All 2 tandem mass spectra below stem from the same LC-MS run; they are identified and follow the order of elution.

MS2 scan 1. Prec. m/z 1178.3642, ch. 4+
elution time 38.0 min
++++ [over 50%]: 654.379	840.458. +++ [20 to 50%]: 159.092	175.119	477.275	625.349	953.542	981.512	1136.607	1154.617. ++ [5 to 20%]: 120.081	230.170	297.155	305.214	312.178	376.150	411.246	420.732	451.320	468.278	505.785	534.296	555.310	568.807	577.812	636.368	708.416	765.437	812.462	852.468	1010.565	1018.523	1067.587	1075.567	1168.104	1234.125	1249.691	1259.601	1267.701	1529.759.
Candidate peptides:
1. (+304.21)-YSVWIGGSILASLSTFQQMWISK(+304.21)QEYDESGPSIVHR via the M+2 peak (confidence 90%)
Molecular formula: C202[13C]14H329N49[15N]4O62S | Cleavages seen: 19 of 35 | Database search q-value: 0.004 | Precursor neutral mass: 4709.428 Da (M+2 peak)
Ions assigned: immonium F at 120.081, immonium W at 159.092, y1 at 175.119, tag ion at 305.214, y2 at 312.178, y3 at 411.246, b1 at 468.278, b2 at 555.310, b3-18 at 636.368, b3 at 654.379, y6 at 708.416, y7 at 765.437, a4 at 812.462, b4 at 840.458, y8 at 852.468, b5 at 953.542, y9 at 981.512, b6 at 1010.565, y15^2+ at 1018.523, b7 at 1067.587, b8-18 at 1136.607, b8 at 1154.617, y17^2+ at 1168.104, b9-18 at 1249.691, y11 at 1259.601, b9 at 1267.701

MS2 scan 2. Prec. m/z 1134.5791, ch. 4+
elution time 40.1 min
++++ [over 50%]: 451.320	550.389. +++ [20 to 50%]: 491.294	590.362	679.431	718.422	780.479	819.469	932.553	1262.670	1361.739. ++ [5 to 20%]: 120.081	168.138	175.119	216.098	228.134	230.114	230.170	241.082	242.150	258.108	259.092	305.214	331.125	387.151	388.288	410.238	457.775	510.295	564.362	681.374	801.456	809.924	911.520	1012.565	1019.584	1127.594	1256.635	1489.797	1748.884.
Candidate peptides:
1. (+304.21)-WVQTLSDQVQEELQSSQVTQELTALMEDTMTEVK(+304.21) via the M+2 peak (confidence 95%)
Molecular formula: C182[13C]14H320N44[15N]4O69S2 | Cleavages seen: 17 of 33 | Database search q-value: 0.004 | Precursor neutral mass: 4534.287 Da (M+2 peak)
Ions assigned: internal QS at 216.098, internal VQ at 228.134, internal QT at 230.114, internal EE-18 at 241.082, internal LQ at 242.150, internal QE at 258.108, internal EE at 259.092, tag ion at 305.214, internal SDQ at 331.125, internal QEE at 387.151, y1 at 451.320, b1 at 491.294, y2 at 550.389, b2 at 590.362, y3 at 679.431, b3 at 718.422, y4 at 780.479, b4-18 at 801.456, b4 at 819.469, y5 at 911.520, b5 at 932.553, y6 at 1012.565, b6 at 1019.584, y7 at 1127.594, y8 at 1256.635, b8 at 1262.670, b9 at 1361.739, b10 at 1489.797

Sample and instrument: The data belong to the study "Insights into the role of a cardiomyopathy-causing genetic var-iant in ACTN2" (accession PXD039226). organism=Mus musculus. Proteolytic enzyme: trypsin. Data acquired on Q Exactive HF.